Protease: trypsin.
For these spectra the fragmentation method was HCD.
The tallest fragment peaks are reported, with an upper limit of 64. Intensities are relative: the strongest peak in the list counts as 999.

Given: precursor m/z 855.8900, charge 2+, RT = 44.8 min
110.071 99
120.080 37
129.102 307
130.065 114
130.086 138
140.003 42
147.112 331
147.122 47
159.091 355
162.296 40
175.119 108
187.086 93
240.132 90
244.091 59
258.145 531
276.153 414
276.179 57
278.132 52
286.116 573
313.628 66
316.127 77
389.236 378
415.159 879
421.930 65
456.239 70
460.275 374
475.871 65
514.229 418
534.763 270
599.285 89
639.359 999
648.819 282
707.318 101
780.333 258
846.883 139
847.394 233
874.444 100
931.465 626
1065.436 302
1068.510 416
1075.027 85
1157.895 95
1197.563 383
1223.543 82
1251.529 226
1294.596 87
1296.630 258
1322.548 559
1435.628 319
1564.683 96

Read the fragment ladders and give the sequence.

In neutral form, the 2+ precursor at m/z 855.8900 has a mass of 1709.765 Da.

Take water plus a proton (19.018) as the start and read the y series from the C-terminus:
y1 147.112: +128.094 = K
y2 276.153: +129.041 = E
y3 389.236: +113.083 = L/I
y4 460.275: +71.039 = A
y 874.444: +414.169 = residues not identified by this step
y 931.465: +57.021 = G
y 1068.510: +137.045 = H
y 1197.563: +129.053 = E
y 1296.630: +99.067 = V
Delta (MH+ - last y): 414.14 = residues not identified by this step

Stepping through the b ions from the N-terminus, beginning from a proton (1.007):
b 286.116: +285.109 = residues not identified by this step
b 415.159: +129.043 = E
b 514.229: +99.070 = V
b 780.333: +266.104 = a gap, perhaps E + H
b 1065.436: +285.103 = residues not identified by this step
b 1251.529: +186.093 = W
b 1322.548: +71.019 = A
b 1435.628: +113.080 = L/I
b 1564.683: +129.055 = E
Difference between MH+ less water and the last b ion: 128.08 = K

Given the precursor mass, the b ion at 1065.436 and the y ion at 874.444 break bonds that are 228.10 apart: a gap, perhaps D + L/I, or E + V, or M + P, or N + N

Reading, N- to C-terminus: <gap 285.109>EVEHG<gap 228.10>WALEK (unresolved stretches are given as masses). Mass does not tell L from I, so L stands for either.

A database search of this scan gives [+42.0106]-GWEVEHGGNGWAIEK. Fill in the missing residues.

285.109 Da is [+42.0106]-GW, whose residues add up to 285.111.
228.10 Da is GNG, whose residues add up to 228.086.
Calculated mass 1709.780 Da; observed 1709.765 Da.

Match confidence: fairly confident, 90%
Assignments:
* 110.071 = immonium H
* 129.102 = y1-H2O
* 130.086 = y1-NH3
* 147.112 = y1
* 159.091 = immonium W
* 258.145 = y2-H2O
* 276.153 = y2
* 286.116 = b2
* 316.127 = internal WE
* 389.236 = y3
* 415.159 = b3
* 460.275 = y4
* 514.229 = b4
* 534.763 = y10++
* 599.285 = y11++
* 648.819 = y12++
* 780.333 = b6
* 846.883 = precursor-H2O++
* 847.394 = precursor-NH3++
* 874.444 = y8
* 931.465 = y9
* 1065.436 = b10
* 1068.510 = y10
* 1197.563 = y11
* 1251.529 = b11
* 1296.630 = y12
* 1322.548 = b12
* 1435.628 = b13
* 1564.683 = b14